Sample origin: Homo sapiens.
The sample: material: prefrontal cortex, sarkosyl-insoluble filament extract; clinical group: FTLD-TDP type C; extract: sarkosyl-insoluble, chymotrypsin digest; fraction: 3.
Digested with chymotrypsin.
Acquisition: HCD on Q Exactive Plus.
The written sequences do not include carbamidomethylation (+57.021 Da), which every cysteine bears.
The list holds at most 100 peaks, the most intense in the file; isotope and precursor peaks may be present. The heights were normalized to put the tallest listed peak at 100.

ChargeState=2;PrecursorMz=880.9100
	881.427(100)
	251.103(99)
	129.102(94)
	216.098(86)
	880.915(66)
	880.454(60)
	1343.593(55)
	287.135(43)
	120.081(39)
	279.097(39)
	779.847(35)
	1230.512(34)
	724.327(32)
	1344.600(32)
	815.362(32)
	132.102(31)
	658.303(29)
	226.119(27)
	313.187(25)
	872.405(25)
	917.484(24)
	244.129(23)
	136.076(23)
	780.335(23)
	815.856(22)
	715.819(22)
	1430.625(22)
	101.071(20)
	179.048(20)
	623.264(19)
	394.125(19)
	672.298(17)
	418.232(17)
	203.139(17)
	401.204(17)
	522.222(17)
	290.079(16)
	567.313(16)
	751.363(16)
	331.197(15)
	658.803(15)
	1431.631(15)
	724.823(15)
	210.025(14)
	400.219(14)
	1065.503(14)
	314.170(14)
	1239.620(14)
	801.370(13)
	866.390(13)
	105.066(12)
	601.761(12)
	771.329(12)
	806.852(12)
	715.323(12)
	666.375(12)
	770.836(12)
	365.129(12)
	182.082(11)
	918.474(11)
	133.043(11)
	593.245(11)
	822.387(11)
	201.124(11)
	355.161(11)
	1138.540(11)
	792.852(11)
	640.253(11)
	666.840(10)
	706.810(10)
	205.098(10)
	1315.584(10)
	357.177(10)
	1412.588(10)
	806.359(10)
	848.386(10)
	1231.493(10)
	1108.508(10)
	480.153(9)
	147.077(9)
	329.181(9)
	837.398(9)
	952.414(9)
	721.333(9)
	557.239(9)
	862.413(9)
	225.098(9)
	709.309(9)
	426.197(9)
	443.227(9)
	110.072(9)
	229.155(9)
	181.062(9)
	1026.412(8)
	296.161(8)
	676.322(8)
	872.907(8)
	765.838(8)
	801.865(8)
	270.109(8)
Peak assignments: 132.102 (y1); 203.139 (y2); 331.197 (y3); 418.232 (y4); 1239.620 (y11); 279.097 (b2); 394.125 (b3); 522.222 (b4); 623.264 (b5); 751.363 (b6); 866.390 (b7); 1026.412 (b8); 1230.512 (b10); 1343.593 (b11); 672.298 (b11^2+); 1430.625 (b12); 715.819 (b12^2+); 779.847 (b13^2+); 815.362 (b14^2+); 313.187 (y3-H2O); 314.170 (y3-NH3); 400.219 (y4-H2O); 401.204 (y4-NH3); 848.386 (b7-H2O); 706.810 (b12-H2O^2+); 770.836 (b13-H2O^2+); 771.329 (b13-NH3^2+); 806.359 (b14-H2O^2+); 806.852 (b14-NH3^2+); 251.103 (a2); 872.405 (precursor-NH3^2+); 880.915 (precursor^2+); 201.124 (internal-LS); 205.098 (internal-GF); 216.098 (internal-SQ); 244.129 (internal-DK); 287.135 (internal-SQA); 329.181 (internal-LSQ); 365.129 (internal-CGF); 480.153 (internal-DCGF); 101.071 (imm Q); 120.081 (imm F); 133.043 (imm C(cam)); 136.076 (imm Y); 815.856 (b14^2+ M+1); 872.907 (precursor-NH3^2+ M+1); 1344.600 (b11 M+1); 1431.631 (b12 M+1)
First choice: DYDKTKDCGFLSQAL
How sure: 99%
Alternatives: none
Modified residues: only the fixed ones
Chemical formula: C76H117N19O27S
Matched intensity: 57%
Backbone bonds with an ion: 12 of 14
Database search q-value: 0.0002
Source protein: Disks large homolog 4 (DLG4, P78352)
Position in protein: 438-452
Measured neutral mass: 1759.805 Da